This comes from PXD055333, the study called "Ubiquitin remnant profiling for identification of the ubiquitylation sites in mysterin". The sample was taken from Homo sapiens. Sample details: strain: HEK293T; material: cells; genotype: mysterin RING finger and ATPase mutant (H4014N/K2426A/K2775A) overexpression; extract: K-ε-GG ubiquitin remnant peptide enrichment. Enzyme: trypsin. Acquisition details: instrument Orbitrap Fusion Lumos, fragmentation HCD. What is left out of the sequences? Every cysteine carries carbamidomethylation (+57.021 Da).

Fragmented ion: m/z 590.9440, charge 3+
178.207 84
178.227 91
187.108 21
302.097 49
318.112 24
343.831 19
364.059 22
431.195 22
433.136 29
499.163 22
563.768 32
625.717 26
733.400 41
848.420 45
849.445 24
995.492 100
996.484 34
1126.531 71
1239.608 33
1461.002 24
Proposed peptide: VDDAMLMFDK(+114.04)TTNR
How sure: probable, 90%
Other possibilities: none close
Modified residues: a diglycine remnant of ubiquitin on K10
Formula: C73H119N21O26S2
Bonds covered: 5 of 13
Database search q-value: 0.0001
Precursor neutral mass: 1769.810 Da
Stretches of unproven order: V1-M5, K10-R14
Peak labels: [(187.108, "a(2)"), (302.097, "DDA internal"), (318.112, "DAM internal"), (431.195, "DAML internal"), (433.136, "DDAM internal"), (563.768, "y(8)²⁺"), (733.400, "y(5)"), (848.420, "y(6)"), (995.492, "y(7)"), (1126.531, "y(8)"), (1239.608, "y(9)")]